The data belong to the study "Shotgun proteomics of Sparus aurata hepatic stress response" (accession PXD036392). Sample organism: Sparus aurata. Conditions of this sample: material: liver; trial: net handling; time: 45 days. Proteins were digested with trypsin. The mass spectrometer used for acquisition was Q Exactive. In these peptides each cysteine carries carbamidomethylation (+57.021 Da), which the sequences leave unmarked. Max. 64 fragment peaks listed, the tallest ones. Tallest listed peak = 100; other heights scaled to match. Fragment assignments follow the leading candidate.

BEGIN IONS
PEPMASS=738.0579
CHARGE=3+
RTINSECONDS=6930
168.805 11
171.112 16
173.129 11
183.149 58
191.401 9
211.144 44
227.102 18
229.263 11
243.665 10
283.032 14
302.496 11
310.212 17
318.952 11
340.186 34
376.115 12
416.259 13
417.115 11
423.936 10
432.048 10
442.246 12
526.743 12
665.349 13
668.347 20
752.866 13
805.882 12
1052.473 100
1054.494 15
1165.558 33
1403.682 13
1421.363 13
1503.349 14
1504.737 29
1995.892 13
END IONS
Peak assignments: 171.112 -> b2 | 310.212 -> LVP internal | 340.186 -> PEI internal | 416.259 -> y3 | 526.743 -> y9 2+ | 665.349 -> PIVEPE internal | 668.347 -> y5 | 752.866 -> y13 2+ | 1052.473 -> y9 | 1165.558 -> y10 | 1504.737 -> y13
Peptide: GLVPIVEPEILPDGDHDLQR (low, 60%); or GIVPIVEPEILPDGDHDLQR (very low, 25%)
The I/L forms fit the peaks equally well.